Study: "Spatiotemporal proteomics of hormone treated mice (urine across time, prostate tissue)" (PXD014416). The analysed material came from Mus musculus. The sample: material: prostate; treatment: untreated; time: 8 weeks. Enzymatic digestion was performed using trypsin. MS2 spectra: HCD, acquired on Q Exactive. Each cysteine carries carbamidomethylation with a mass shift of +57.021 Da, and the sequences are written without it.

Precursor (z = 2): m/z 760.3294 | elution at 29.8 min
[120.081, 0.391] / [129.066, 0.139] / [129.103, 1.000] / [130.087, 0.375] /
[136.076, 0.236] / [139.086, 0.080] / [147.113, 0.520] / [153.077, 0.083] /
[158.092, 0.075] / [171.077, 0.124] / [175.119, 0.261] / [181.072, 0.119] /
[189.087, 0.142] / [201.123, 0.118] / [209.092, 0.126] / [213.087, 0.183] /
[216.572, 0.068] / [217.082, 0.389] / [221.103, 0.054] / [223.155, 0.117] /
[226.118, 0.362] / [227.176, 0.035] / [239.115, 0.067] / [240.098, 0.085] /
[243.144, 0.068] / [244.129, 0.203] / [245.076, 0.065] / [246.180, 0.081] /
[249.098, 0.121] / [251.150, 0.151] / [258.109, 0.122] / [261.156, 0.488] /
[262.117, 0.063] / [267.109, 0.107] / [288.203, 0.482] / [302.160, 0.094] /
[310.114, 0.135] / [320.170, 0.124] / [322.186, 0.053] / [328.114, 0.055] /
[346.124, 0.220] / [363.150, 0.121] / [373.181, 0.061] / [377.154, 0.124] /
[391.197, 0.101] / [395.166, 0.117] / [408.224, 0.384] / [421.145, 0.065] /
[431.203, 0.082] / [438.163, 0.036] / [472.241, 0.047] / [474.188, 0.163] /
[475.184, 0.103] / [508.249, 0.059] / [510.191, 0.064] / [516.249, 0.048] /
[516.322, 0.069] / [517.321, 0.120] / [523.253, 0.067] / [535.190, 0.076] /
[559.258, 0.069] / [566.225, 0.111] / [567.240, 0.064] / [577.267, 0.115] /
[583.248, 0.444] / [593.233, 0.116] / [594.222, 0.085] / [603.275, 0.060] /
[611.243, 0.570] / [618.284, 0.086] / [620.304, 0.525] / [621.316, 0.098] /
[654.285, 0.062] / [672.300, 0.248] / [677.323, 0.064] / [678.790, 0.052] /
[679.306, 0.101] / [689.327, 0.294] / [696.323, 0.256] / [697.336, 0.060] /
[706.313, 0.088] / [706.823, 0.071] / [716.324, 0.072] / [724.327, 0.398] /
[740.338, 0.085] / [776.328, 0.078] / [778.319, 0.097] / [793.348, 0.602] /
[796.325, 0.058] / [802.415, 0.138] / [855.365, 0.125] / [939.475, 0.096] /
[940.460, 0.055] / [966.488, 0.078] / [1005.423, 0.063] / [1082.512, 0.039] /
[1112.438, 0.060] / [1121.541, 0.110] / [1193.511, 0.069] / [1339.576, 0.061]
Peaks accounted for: 147.11 -> y1 +K, 261.16 -> y2 +N, 408.22 -> y3 +F, 523.25 -> y4 +D, 796.33 -> y6 +CP[Oxidation], 217.08 -> b2 +TD, 346.12 -> b3 +E, 474.19 -> b4 +Q, 611.24 -> b5 +H, 724.33 -> b6 +L, 1112.44 -> b9 +CP[Oxidation]D, 129.10 -> y1-H2O, 130.09 -> y1-NH3, 243.14 -> y2-H2O, 244.13 -> y2-NH3, 391.20 -> y3-NH3, 618.28 -> y5-H2O, 778.32 -> y6-H2O, 328.11 -> b3-H2O, 593.23 -> b5-H2O, 594.22 -> b5-NH3, 706.31 -> b6-H2O, 189.09 -> a2, 583.25 -> a5, 377.15 -> int EQH-H2O, 395.17 -> int EQH, 508.25 -> int EQHL, 510.19 -> int DEQH, 120.08 -> imm F
First choice: TDEQHLCP[Oxidation]DFNK (confidence 0.90)
Mods: oxidation on P8; Elemental formula: C63H94N18O24S; Error: +2.2 ppm; Share of listed intensity explained: 44%; Bonds covered: 9 of 11; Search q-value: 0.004; Organism: Mus musculus